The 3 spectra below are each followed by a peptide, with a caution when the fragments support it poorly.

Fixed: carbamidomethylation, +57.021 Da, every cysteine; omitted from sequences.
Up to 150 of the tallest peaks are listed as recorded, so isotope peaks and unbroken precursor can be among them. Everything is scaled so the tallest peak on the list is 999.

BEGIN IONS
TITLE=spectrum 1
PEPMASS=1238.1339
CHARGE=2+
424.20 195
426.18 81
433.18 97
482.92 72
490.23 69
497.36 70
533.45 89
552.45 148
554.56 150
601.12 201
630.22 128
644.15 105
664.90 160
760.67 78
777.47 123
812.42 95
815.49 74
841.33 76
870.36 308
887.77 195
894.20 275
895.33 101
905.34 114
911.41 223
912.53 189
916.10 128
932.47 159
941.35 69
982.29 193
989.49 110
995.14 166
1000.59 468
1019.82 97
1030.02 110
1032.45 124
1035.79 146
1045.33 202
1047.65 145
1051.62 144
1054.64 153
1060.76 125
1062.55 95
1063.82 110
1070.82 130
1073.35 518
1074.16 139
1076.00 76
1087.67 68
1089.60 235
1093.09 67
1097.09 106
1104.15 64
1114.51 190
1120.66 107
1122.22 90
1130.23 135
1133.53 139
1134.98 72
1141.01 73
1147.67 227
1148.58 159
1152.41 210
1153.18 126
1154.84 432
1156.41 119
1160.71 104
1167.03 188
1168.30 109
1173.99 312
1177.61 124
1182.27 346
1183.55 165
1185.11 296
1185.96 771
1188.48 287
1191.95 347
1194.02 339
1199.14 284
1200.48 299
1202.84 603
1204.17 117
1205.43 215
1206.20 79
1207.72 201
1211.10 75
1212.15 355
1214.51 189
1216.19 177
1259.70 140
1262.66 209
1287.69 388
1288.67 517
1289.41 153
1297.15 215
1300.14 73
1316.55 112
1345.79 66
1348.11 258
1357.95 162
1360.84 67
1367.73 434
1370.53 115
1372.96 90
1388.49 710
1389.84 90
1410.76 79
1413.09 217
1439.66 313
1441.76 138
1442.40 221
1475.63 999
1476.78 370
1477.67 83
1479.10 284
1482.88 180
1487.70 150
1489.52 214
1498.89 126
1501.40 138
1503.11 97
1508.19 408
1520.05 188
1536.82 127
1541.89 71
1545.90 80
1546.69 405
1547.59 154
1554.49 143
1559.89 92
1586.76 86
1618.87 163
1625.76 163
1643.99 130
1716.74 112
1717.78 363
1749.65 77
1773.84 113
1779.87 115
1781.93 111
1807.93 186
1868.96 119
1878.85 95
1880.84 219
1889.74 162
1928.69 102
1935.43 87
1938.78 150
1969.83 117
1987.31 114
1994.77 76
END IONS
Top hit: GGLGVVLYGLASTPAMFYSTVTDR
Match confidence: 60%
Neutral mass: 2474.253 Da
Identified fragments: 490.23 y4, 841.33 y7, 911.41 b10-H2O, 1000.59 b11, 1087.67 b12, 1188.48 b13, 1287.69 y11, 1388.49 y12, 1475.63 y13, 1476.78 y13 iso1, 1487.70 b16, 1546.69 y14, 1547.59 y14 iso1, 1716.74 y16, 1779.87 b18-H2O

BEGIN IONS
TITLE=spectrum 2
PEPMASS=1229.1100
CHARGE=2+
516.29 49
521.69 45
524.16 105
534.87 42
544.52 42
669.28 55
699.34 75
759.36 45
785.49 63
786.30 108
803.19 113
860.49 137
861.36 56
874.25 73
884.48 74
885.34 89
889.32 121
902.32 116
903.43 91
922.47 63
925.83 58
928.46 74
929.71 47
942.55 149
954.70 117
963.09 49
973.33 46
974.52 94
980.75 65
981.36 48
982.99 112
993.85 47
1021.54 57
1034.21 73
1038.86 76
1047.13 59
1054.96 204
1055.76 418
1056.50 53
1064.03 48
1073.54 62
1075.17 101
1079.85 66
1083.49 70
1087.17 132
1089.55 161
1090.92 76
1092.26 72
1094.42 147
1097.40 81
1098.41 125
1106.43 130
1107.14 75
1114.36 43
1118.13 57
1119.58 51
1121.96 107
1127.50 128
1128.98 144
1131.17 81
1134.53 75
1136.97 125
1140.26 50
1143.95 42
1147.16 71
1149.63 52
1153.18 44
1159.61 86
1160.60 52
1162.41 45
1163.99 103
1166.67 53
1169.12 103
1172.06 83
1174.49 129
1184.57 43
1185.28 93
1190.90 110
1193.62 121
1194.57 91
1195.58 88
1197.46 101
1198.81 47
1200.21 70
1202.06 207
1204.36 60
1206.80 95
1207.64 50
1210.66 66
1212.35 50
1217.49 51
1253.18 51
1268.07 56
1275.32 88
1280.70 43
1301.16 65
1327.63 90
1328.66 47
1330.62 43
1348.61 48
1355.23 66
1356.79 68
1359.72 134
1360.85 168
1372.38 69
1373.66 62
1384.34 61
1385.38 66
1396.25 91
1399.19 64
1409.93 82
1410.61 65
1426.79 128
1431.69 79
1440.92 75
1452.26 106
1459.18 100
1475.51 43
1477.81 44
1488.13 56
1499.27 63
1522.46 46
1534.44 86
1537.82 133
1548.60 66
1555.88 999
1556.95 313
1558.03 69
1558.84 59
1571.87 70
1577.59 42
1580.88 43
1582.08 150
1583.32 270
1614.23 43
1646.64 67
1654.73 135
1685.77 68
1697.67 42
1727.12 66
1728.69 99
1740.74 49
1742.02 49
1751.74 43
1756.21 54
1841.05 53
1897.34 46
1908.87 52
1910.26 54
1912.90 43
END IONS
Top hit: VSDGWEEVPVSIADLGGTEIDLR
Match confidence: 90%
Formula: C107H169N27O39
Backbone bonds with an ion: 6 of 22
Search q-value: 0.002
Protein's organism: Ceratopteris richardii
Neutral mass: 2456.205 Da
Identified fragments: 516.29 y4, 786.30 y7-NH3 or b7-NH3, 803.19 b7 or y7, 860.49 y8, 861.36 y8 iso1, 884.48 b8-H2O, 902.32 b8, 981.36 b9-H2O, 1098.41 b10, 1159.61 y11, 1160.60 y11 iso1, 1280.70 b12-H2O, 1359.72 y13, 1537.82 y15-H2O, 1555.88 y15, 1556.95 y15 iso1, 1654.73 b16 or y16, 1912.90 y18

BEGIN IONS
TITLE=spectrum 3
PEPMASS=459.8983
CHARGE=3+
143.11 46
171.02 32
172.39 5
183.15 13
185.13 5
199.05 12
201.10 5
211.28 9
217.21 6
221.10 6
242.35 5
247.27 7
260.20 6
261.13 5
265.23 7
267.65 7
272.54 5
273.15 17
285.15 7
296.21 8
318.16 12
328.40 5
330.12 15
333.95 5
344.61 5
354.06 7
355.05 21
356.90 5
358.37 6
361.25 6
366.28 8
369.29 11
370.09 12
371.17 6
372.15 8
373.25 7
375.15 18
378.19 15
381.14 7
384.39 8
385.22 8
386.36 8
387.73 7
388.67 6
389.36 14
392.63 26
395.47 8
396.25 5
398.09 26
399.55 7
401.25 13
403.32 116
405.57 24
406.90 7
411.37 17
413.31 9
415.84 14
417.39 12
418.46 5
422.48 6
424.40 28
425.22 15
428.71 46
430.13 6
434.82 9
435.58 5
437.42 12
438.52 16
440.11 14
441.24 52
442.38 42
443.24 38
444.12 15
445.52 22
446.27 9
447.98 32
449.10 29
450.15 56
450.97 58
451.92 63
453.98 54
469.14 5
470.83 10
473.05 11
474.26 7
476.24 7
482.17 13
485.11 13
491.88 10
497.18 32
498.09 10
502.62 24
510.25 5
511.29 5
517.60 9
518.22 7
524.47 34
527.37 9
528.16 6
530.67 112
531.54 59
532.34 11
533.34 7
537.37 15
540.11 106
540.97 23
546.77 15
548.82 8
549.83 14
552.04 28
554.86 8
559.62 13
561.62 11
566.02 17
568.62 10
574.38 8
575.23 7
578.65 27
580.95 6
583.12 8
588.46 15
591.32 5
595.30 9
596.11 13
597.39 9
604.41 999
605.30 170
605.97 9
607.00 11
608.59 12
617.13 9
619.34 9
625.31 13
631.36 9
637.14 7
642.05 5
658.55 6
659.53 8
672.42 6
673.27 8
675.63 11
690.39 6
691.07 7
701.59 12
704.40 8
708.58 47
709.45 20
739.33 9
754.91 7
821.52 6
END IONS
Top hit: GIFGFTGEDHIGK
Match confidence: 95%
Formula: C63H92N16O19
Backbone bonds with an ion: 3 of 12
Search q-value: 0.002
Protein's organism: Ceratopteris richardii
Neutral mass: 1376.673 Da
Identified fragments: 143.11 a2, 171.02 b2, 403.32 y11+++, 428.71 y8++, 530.67 y10++, 604.41 y11++

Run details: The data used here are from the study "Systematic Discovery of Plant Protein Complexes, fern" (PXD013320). The sample material stems from Ceratopteris richardii. The sample: run type: fraction series; material: frond extract; extract: native extract, size exclusion chromatography. Digest: trypsin. The mass spectrometer used for acquisition was Orbitrap Fusion. Low-resolution MS/MS; allow 0.5 m/z on fragment masses.